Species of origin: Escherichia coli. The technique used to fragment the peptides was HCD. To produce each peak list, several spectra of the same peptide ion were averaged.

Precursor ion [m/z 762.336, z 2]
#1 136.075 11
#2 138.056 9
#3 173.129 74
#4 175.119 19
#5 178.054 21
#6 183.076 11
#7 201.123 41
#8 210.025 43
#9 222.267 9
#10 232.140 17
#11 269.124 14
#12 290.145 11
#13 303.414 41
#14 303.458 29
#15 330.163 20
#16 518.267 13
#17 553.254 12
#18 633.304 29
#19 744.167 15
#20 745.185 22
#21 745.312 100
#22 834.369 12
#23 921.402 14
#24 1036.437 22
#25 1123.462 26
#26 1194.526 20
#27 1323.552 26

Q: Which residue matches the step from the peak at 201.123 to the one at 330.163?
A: The match is glutamate (E): gap 129.040, residue mass 129.043.

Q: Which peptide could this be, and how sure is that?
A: TVEASDSSNPM[Oxidation]VDR (prob. 0.99)

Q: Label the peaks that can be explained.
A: y(1) (175.12) | y(2) (290.15) | y(5) (633.30) | y(7) (834.37) | y(8) (921.40) | y(9) (1036.44) | y(10) (1123.46) | y(11) (1194.53) | y(12) (1323.55) | b(2) (201.12) | b(3) (330.16) | a(2) (173.13)

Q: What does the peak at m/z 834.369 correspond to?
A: The ion y(7) accounts for m/z 834.369: the last 7 residues (SNPMVDR), charge 1+.

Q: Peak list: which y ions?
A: y1, y2, y5, y7, y8, y9, y10, y11 and y12.

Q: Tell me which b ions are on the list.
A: b2 and b3.